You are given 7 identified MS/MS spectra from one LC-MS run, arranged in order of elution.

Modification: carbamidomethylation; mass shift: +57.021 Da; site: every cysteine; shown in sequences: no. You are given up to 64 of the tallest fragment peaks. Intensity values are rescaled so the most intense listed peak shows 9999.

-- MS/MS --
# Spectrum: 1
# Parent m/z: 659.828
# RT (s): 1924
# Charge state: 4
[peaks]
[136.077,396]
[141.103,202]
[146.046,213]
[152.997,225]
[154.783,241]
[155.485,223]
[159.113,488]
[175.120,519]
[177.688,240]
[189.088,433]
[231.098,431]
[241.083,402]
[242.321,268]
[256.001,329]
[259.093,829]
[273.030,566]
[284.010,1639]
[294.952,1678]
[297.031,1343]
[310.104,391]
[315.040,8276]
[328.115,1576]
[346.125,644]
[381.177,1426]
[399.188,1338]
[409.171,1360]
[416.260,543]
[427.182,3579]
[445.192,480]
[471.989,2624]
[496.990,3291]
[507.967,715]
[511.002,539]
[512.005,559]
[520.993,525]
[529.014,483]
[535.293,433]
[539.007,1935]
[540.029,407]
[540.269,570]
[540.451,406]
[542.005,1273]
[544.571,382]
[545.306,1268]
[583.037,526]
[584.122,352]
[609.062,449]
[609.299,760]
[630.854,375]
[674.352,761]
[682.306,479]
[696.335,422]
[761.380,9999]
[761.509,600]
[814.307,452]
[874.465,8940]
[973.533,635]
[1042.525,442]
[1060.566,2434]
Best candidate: LRKCKEAGM[+15.9949]REQCVLSEEQIR 90%
Modifications: oxidation on M9
Calculated mass: 2635.2993 Da
Intensity explained: 34%
Backbone bonds with an ion: 7 of 20
Protein's organism: Homo sapiens
Neutral mass: 2635.283 Da
Peak annotations: 175.120 -> y1, 328.115 -> internal SEE-H2O, 346.125 -> internal SEE, 416.260 -> y3, 545.306 -> y4, 674.352 -> y5, 761.380 -> y6, 874.465 -> y7, 973.533 -> y8

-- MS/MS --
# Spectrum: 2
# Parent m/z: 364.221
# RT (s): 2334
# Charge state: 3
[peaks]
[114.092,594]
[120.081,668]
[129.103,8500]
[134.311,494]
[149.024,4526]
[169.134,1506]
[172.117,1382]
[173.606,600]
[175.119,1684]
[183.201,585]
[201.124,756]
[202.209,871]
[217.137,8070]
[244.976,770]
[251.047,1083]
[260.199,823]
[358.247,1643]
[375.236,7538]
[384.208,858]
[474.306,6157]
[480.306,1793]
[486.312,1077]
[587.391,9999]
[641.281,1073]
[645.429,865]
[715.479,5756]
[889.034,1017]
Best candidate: MLMKLVSLR 99%
Modifications: none
Calculated mass: 1089.6402 Da
Intensity explained: 63%
Backbone bonds with an ion: 6 of 8
Neutral mass: 1089.641 Da
Peak annotations: 175.119 -> y1, 201.124 -> internal SL, 217.137 -> a2, 358.247 -> y6²⁺, 375.236 -> y3, 474.306 -> y4, 480.306 -> y8²⁺, 486.312 -> internal LMKL, 587.391 -> y5, 715.479 -> y6

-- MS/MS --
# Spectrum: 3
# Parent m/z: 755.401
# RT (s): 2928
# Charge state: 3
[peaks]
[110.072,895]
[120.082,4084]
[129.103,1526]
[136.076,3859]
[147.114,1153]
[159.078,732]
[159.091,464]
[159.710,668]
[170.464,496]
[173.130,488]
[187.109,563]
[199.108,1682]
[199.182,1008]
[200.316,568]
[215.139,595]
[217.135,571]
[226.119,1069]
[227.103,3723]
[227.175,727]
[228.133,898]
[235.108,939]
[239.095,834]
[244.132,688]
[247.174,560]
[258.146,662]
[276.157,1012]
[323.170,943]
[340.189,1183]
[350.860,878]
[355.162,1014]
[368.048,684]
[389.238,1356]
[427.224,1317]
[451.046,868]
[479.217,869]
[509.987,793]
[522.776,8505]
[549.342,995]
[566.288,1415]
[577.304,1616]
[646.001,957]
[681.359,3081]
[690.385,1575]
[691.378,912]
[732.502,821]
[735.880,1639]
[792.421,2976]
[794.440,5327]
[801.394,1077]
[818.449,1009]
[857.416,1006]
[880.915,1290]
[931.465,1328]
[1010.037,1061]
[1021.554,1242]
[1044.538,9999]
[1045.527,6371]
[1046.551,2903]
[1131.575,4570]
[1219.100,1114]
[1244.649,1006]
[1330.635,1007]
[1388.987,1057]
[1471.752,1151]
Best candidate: ASSPPQILPQ[+0.9840]LSPEQLGMIEK 99%
Modifications: deamidation on Q10
Calculated mass: 2263.1770 Da
Intensity explained: 58%
Backbone bonds with an ion: 13 of 20
Protein's organism: Homo sapiens
Neutral mass: 2263.181 Da
Peak annotations: 129.103 -> y1-H2O, 147.114 -> y1, 159.078 -> b2, 199.108 -> internal PQ[+0.9840]-CO, 199.182 -> internal IL-CO, 226.119 -> internal PQ, 227.103 -> internal PQ[+0.9840], 227.175 -> internal IL, 258.146 -> y2-H2O, 276.157 -> y2, 323.170 -> internal PPQ, 340.189 -> internal LPQ[+0.9840], 355.162 -> internal PEQ, 389.238 -> y3, 522.776 -> y9²⁺, 549.342 -> internal PPQIL, 566.288 -> y10²⁺, 577.304 -> y5, 681.359 -> b7, 690.385 -> y6, 735.880 -> y13²⁺, 792.421 -> y14²⁺, 794.440 -> b8, 818.449 -> y7, 1010.037 -> y18²⁺, 1044.538 -> y9, 1131.575 -> y10, 1244.649 -> y11

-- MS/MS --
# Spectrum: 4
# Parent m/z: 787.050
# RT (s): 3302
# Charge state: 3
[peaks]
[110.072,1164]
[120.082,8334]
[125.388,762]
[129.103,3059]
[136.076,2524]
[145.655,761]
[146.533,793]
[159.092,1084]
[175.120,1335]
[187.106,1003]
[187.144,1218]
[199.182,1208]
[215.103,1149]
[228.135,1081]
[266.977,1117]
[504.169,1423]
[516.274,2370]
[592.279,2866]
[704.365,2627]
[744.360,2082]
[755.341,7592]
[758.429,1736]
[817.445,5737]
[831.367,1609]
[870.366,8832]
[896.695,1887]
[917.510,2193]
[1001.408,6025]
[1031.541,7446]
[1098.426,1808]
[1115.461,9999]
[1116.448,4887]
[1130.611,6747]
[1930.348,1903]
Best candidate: LKAEDFIVDVINMDYGMQEK with an M+1 precursor 90%
Modifications: none
Calculated mass: 2357.1283 Da
Intensity explained: 74%
Backbone bonds with an ion: 9 of 19
Protein's organism: Homo sapiens
Neutral mass: 2358.128 Da (M+1 peak)
Peak annotations: 120.082 -> imm. F, 129.103 -> y1-H2O, 136.076 -> imm. Y, 215.103 -> internal VD, 228.135 -> internal IN, 516.274 -> b9²⁺, 592.279 -> y5, 704.365 -> b6, 755.341 -> y6, 817.445 -> b7, 870.366 -> y7, 1001.408 -> y8, 1031.541 -> b9, 1098.426 -> y9-NH3, 1115.461 -> y9, 1130.611 -> b10

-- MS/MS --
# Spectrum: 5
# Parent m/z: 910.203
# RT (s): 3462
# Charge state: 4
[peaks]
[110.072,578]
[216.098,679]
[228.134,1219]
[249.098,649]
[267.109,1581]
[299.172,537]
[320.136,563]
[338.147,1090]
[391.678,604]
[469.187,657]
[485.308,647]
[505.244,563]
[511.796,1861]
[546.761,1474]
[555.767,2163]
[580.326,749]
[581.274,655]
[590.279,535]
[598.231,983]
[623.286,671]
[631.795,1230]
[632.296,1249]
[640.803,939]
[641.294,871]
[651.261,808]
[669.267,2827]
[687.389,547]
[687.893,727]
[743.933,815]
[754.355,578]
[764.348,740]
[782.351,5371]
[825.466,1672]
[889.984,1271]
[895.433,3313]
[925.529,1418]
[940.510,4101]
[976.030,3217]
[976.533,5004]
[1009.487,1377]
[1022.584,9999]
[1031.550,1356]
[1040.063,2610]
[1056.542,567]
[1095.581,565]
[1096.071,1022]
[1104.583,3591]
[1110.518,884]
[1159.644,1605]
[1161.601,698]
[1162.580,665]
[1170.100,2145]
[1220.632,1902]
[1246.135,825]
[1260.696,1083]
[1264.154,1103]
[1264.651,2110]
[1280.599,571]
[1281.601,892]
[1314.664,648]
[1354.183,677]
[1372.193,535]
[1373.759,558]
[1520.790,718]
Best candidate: EHAMEALLNTSTMEQATEYLLTHPPPIMGGVVR with an M+1 precursor 90%
Modifications: none
Calculated mass: 3635.7786 Da
Intensity explained: 86%
Backbone bonds with an ion: 23 of 32
Protein's organism: Homo sapiens
Neutral mass: 3636.783 Da (M+1 peak)
Peak annotations: 110.072 -> imm. H, 216.098 -> internal NT, 228.134 -> internal LN, 249.098 -> b2-H2O, 267.109 -> b2, 320.136 -> b3-H2O, 338.147 -> b3, 391.678 -> b7²⁺, 469.187 -> b4, 505.244 -> b9²⁺, 511.796 -> y10²⁺, 546.761 -> b10-H2O²⁺, 555.767 -> b10²⁺, 580.326 -> y11²⁺, 590.279 -> b11-H2O²⁺, 598.231 -> b5, 640.803 -> b12-H2O²⁺, 641.294 -> b12-NH3²⁺, 651.261 -> b6-H2O, 669.267 -> b6, 687.389 -> y13²⁺, 687.893 -> y13²⁺ iso1, 743.933 -> y14²⁺, 754.355 -> a7, 764.348 -> b7-H2O, 782.351 -> b7, 825.466 -> y15²⁺, 889.984 -> y16²⁺, 895.433 -> b8, 925.529 -> y9, 940.510 -> y17²⁺, 976.030 -> y18²⁺, 976.533 -> y18²⁺ iso1, 1009.487 -> b9, 1022.584 -> y10, 1031.550 -> y19-NH3²⁺, 1040.063 -> y19²⁺, 1095.581 -> y20-H2O²⁺, 1096.071 -> y20-NH3²⁺, 1104.583 -> y20²⁺, 1110.518 -> b10, 1159.644 -> y11, 1170.100 -> y21²⁺, 1220.632 -> y22²⁺, 1260.696 -> y12, 1280.599 -> b12-H2O, 1281.601 -> b12-H2O iso1, 1314.664 -> y24²⁺

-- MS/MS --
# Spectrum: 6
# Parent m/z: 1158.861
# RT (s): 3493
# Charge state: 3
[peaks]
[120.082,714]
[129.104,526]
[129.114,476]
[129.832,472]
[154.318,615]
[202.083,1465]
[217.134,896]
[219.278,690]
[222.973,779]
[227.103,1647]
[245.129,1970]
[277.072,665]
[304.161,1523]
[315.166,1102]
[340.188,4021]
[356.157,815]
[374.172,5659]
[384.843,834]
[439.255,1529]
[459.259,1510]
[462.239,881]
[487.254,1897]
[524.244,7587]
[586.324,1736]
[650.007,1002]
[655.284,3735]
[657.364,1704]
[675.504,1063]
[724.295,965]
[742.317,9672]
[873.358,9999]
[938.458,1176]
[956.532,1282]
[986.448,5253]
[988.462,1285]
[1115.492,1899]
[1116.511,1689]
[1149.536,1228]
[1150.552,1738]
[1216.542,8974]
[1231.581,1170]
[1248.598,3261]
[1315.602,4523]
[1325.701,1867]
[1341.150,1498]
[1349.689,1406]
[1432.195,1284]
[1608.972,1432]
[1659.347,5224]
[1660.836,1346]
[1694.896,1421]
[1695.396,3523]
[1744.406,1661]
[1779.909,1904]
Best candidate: SNLFEDATSALVTGQSYENMVTEIMSMGYER with an M+1 precursor 90%
Modifications: none
Calculated mass: 3472.5473 Da
Intensity explained: 56%
Backbone bonds with an ion: 14 of 30
Protein's organism: Homo sapiens
Neutral mass: 3473.561 Da (M+1 peak)
Peak annotations: 120.082 -> imm. F, 129.114 -> imm. R, 202.083 -> b2, 304.161 -> y2, 315.166 -> b3, 374.172 -> internal EIM, 462.239 -> b4, 524.244 -> y4, 655.284 -> y5, 724.295 -> y6-H2O, 742.317 -> y6, 873.358 -> y7, 986.448 -> y8, 1115.492 -> y9, 1149.536 -> b11, 1216.542 -> y10, 1231.581 -> b12-NH3, 1248.598 -> b12, 1315.602 -> y11

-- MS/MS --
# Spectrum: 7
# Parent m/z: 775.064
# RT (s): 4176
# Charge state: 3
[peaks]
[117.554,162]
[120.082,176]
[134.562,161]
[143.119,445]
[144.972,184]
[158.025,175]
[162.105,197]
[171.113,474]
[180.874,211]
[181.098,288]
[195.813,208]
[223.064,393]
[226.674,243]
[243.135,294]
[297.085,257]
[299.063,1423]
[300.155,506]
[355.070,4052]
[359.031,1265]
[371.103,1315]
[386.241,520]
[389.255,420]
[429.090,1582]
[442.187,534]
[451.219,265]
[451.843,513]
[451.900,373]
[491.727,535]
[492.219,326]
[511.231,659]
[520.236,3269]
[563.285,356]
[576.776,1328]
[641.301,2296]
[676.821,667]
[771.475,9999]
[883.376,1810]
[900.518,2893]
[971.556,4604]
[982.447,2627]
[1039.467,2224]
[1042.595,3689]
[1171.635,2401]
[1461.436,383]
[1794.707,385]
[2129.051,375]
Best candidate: M[+15.9949]PHSAGGTAGVGLEAAEPTALLTR 90%
Modifications: oxidation on M1
Calculated mass: 2322.1638 Da
Intensity explained: 74%
Backbone bonds with an ion: 9 of 23
Protein's organism: Homo sapiens
Neutral mass: 2322.170 Da
Peak annotations: 143.119 -> internal GL-CO, 171.113 -> internal GL, 181.098 -> b2-CH4SO, 243.135 -> internal LE, 300.155 -> internal GLE, 386.241 -> y7²⁺, 389.255 -> y3, 442.187 -> b10²⁺, 491.727 -> b11²⁺, 511.231 -> b12-H2O²⁺, 520.236 -> b12²⁺, 576.776 -> b13²⁺, 641.301 -> b14²⁺, 676.821 -> b15²⁺, 771.475 -> y7, 883.376 -> b10, 900.518 -> y8, 971.556 -> y9, 982.447 -> b11, 1039.467 -> b12, 1042.595 -> y10, 1171.635 -> y11

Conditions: Sample species: Homo sapiens. For digestion, trypsin was used. Fragmentation type: HCD.